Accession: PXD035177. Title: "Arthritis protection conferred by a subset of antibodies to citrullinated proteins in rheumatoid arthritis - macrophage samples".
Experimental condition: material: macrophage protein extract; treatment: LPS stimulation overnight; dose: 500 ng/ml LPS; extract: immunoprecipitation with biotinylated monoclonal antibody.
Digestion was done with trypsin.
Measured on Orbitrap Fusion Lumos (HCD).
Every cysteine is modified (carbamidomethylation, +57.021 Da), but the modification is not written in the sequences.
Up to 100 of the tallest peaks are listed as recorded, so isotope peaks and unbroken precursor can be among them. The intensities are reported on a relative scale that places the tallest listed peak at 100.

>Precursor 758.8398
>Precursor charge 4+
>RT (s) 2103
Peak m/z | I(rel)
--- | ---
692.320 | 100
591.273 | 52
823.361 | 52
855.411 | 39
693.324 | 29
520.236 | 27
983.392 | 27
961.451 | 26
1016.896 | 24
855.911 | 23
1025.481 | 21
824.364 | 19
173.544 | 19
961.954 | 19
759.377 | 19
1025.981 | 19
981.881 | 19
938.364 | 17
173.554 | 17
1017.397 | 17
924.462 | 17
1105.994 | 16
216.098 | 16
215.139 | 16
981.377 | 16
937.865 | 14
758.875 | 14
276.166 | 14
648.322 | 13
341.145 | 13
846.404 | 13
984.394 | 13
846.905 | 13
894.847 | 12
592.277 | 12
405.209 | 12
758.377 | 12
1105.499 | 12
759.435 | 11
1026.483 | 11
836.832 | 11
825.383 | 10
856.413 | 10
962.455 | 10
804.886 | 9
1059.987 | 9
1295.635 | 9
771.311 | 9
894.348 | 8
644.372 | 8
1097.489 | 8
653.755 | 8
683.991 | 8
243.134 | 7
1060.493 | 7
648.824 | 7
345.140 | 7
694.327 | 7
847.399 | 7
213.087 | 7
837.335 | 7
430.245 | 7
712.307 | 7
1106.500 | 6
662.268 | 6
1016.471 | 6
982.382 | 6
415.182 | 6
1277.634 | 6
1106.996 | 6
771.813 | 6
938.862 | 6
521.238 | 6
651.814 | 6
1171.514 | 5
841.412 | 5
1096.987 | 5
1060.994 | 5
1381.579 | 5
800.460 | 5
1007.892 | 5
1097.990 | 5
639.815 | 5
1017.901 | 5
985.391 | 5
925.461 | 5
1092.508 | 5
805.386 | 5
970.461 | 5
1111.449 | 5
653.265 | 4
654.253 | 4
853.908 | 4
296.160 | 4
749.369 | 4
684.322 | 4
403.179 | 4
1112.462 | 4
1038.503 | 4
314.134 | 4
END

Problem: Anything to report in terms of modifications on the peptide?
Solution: No.

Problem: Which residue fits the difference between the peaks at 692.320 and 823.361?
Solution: The two peaks differ by 131.041; this matches methionine (M), residue mass 131.040.

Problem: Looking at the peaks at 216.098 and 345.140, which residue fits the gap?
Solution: Taking the difference yields 129.042, in agreement with glutamate (E), residue mass 129.043.

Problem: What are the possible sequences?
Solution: SQEMVHLVNKEPSETPDQCMTADETR
Estimated confidence: secure
Also possible: none in contention

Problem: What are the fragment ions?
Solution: y2 276.166; y3 405.209; y4 520.236; y5 591.273; y6 692.320; y7 823.361; y8 983.392; y9 1111.449; y11^2 662.268; b2 216.098; b3 345.140; b6 712.307; b8 924.462; b9 1038.503; b11 1295.635; b11^2 648.322; b14^2 804.886; b15^2 855.411; b17^2 961.451; b18^2 1025.481; b18^3 683.991; b19^2 1105.499; y7-18^2 403.179; y11-18^2 653.265; y11-17^2 653.755; b11-18 1277.634; b11-17^2 639.815; b15-18^2 846.404; b18-18^2 1016.471; b19-17^2 1096.987; internal PD 213.087; internal EPS 314.134; internal PDQ 341.145; internal PSET 415.182; y4 isotope 521.238; y5 isotope 592.277; b11^2 isotope 648.824; y11-17^2 isotope 654.253; b18^3 isotope 684.322; y6 isotope 693.324; y6 2nd isotope 694.327; b14^2 isotope 805.386; y7 isotope 824.364; b15-18^2 isotope 846.905; b15-18^2 2nd isotope 847.399; b15^2 isotope 855.911; b15^2 2nd isotope 856.413; b8 isotope 925.461; b17^2 isotope 961.954; b17^2 2nd isotope 962.455; y8 isotope 984.394; y8 2nd isotope 985.391; b18^2 isotope 1025.981; b18^2 2nd isotope 1026.483; b19-17^2 isotope 1097.489; b19-17^2 2nd isotope 1097.990; b19^2 isotope 1105.994; b19^2 2nd isotope 1106.500; b19^2 3rd isotope 1106.996; y9 isotope 1112.462